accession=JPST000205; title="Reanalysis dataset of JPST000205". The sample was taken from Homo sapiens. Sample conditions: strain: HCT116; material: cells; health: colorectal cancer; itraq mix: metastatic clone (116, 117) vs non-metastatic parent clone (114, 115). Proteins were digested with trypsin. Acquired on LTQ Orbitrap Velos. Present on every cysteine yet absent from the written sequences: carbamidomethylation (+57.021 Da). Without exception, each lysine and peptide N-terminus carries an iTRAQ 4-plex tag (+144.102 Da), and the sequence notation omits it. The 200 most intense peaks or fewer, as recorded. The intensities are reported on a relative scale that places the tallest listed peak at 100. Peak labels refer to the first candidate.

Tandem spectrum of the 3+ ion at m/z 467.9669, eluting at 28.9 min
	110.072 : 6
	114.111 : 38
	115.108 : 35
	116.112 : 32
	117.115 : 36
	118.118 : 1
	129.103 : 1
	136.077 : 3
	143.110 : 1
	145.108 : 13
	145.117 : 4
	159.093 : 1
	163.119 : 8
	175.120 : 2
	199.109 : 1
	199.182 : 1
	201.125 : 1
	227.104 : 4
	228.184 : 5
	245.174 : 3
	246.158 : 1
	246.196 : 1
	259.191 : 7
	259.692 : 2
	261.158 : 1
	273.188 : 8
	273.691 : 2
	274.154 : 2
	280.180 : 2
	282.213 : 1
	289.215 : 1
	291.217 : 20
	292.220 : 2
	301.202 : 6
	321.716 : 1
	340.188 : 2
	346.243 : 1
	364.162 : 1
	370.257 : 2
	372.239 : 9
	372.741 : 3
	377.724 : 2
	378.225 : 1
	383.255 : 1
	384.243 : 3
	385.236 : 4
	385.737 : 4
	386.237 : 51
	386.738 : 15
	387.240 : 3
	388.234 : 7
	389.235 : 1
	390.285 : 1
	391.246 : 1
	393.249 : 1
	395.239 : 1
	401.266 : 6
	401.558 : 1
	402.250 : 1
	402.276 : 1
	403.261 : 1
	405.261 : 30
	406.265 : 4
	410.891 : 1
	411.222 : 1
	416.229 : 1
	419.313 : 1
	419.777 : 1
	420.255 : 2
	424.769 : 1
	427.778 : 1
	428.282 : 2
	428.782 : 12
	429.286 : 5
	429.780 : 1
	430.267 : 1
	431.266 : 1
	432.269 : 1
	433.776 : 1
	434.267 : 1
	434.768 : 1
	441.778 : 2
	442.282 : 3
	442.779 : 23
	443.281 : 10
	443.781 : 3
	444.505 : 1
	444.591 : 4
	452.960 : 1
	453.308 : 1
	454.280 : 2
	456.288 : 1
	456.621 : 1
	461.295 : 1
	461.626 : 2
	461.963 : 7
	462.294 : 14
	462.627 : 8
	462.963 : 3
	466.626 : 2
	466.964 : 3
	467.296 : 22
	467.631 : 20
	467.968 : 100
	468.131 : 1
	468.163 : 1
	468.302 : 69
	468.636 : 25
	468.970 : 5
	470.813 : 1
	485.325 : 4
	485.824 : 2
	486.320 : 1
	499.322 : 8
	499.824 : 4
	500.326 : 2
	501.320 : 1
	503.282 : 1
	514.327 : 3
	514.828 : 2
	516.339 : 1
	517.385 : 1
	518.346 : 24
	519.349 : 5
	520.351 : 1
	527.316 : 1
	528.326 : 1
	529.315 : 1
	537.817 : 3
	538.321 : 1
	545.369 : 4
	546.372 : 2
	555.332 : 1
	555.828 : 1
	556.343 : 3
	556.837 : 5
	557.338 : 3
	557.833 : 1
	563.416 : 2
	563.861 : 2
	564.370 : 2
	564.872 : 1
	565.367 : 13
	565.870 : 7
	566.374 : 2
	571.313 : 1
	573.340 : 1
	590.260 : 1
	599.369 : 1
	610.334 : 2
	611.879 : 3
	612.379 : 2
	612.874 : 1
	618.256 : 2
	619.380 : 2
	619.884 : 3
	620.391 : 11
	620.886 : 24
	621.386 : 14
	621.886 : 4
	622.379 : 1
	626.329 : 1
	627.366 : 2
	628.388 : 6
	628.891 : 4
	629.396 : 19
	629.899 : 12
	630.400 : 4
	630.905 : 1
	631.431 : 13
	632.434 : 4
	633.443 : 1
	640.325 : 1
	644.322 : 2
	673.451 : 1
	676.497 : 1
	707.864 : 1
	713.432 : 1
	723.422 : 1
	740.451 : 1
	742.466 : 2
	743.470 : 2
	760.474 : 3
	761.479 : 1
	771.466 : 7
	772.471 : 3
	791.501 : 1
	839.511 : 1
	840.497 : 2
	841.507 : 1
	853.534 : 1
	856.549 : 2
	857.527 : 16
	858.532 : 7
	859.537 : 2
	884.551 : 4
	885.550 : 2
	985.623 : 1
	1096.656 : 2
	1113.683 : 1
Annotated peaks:
  114.111 tag reporter
  115.108 tag reporter
  116.112 tag reporter
  117.115 tag reporter
  118.118 tag reporter M+1
  199.109 int. PE-CO
  227.104 int. PE
  245.174 a1
  273.188 b2++
  273.691 b2++ M+1
  291.217 y1
  292.220 y1 M+1
  321.716 b3++
  340.188 int. PEL
  370.257 int. KP
  377.724 b4-NH3++
  378.225 b4-NH3++ M+1
  386.237 b4++
  386.738 b4++ M+1
  387.240 b4++ M+2
  388.234 y2-NH3
  389.235 y2-NH3 M+1
  405.261 y2
  406.265 y2 M+1
  433.776 b5-H2O++
  434.267 b5-NH3++
  434.768 b5-NH3++ M+1
  442.779 b5++
  443.281 b5++ M+1
  443.781 b5++ M+2
  461.963 precursor-H2O+++
  462.294 precursor-NH3+++
  462.627 precursor-NH3+++ M+1
  462.963 precursor-NH3+++ M+2
  467.968 precursor+++
  468.302 precursor+++ M+1
  468.636 precursor+++ M+2
  468.970 precursor+++ M+3
  499.322 b6++
  499.824 b6++ M+1
  500.326 b6++ M+2
  501.320 y3-NH3
  518.346 y3
  519.349 y3 M+1
  520.351 y3 M+2
  545.369 b2
  546.372 b2 M+1
  556.343 b7++
  565.367 y7++
  565.870 y7++ M+1
  566.374 y7++ M+2
  631.431 y4
  632.434 y4 M+1
  633.443 y4 M+2
  742.466 y5-H2O
  743.470 a4
  760.474 y5
  761.479 y5 M+1
  771.466 b4
  772.471 b4 M+1
  839.511 y6-H2O
  840.497 y6-NH3
  841.507 y6-NH3 M+1
  857.527 y6
  858.532 y6 M+1
  859.537 y6 M+2
  884.551 b5
  885.550 b5 M+1
Matches:
  QKPELLNK, probability 0.99
Formula: C55[13C]9H112N15[15N]3O16
Calculated mass: 1400.8717 Da
Mass error: +5.1 ppm
Intensity explained: 65%
Cleavages seen: 7 of 7
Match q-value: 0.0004
From protein: FACT complex subunit SPT16 (SUPT16H, Q9Y5B9)
Location: 336-343
Taxon: Homo sapiens
Order not fixed by the main ion series: none